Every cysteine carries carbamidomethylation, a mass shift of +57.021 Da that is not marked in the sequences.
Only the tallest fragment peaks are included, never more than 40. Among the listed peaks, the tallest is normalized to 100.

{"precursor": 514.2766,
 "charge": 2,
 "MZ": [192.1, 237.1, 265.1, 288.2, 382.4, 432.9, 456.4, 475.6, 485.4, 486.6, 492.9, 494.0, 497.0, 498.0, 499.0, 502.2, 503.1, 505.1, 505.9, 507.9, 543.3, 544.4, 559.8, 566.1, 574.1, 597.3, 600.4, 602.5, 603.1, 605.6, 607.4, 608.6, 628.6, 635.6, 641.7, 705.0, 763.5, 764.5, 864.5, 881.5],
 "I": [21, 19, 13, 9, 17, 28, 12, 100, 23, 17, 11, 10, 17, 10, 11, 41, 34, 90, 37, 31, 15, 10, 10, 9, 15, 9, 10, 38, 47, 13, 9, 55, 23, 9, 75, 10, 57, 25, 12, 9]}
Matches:
#1 YTYDKPIK (0.99)
Modifications: none
Molecular formula: C49H74N10O14
Calculated monoisotopic mass: 1026.5386 Da
Precursor mass error: +0.0 ppm
Share of listed intensity explained: 29%
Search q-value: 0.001
From protein: ubiquitinyl hydrolase 1 (CHLRE_07g336200v5, A0A2K3DKA3)
Residues: 1325-1332
Taxon: Chlamydomonas reinhardtii
Observed mass: 1026.539 Da
Residues the ladder does not order: K5-I7
Ion assignments: 485.4 y4, 600.4 y5 +D, 763.5 y6 +Y, 382.4 y6++, 864.5 y7 +T, 265.1 b2 +YT, 543.3 b4 +YD, 881.5 b7 +KPI, 237.1 a2, 505.1 prec-H2O++, 764.5 y6 iso1

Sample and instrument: The sample material stems from Chlamydomonas reinhardtii. Sample details: run type: fraction series; strain: UTEX 2337 (cell wall-less); material: whole cells; extract: nuclear extract (CelLytic PN kit); method: size exclusion fractionation (BioSep-SEC-s4000), Orbitrap Fusion; fraction: 27. Digestion of the proteins employed trypsin. Low-resolution MS/MS; allow 0.5 m/z on fragment masses.